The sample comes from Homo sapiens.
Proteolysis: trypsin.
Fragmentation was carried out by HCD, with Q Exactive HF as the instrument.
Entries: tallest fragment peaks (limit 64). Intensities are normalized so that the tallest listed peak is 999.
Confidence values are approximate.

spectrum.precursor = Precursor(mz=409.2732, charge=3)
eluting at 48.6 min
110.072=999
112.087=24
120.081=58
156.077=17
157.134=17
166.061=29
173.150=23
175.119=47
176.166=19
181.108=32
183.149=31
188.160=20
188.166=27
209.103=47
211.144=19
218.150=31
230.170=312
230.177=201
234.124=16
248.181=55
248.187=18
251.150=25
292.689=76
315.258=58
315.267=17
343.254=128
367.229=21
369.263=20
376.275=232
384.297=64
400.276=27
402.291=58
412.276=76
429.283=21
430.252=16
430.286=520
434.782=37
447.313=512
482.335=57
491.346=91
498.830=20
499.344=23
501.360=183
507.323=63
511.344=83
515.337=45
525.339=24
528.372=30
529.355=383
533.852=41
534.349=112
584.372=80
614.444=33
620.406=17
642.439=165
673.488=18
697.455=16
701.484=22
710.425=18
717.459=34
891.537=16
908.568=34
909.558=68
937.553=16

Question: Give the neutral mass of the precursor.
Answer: First m/z − 1.00728, then × 3: 1224.798 Da.

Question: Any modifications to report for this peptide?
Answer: Reportable modification: yes; a TMT 6/10/11-plex tag on the N-terminus and a TMT 6/10/11-plex tag on K7.

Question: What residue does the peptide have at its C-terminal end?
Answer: Lysine, written K.

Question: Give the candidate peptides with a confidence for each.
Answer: [TMT6plex]-LSVLHAK[TMT6plex]
Posterior probability: 99%

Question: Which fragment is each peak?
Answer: 376.275 is y1 | 447.313 is y2 | 584.372 is y3 | 292.689 is y3++ | 697.455 is y4 | 343.254 is b1 | 430.286 is b2 | 529.355 is b3 | 642.439 is b4 | 412.276 is b2-H2O | 511.344 is b3-H2O | 315.258 is a1 | 402.291 is a2 | 501.360 is a3 | 614.444 is a4 | 181.108 is internal HA-CO | 209.103 is internal HA | 251.150 is internal LH | 110.072 is H immonium | 230.170 is tag ion

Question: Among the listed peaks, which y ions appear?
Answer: y1, y2, y3 and y4.

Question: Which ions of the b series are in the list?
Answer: b1, b2, b3 and b4.

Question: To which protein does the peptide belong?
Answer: Ankyrin repeat and BTB/POZ domain-containing protein 2 (ABTB2, Q8N961), residues 146 to 152.

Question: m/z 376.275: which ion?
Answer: The ion observed at m/z 376.275 is y1. It represents the last residue (K), charge 1+.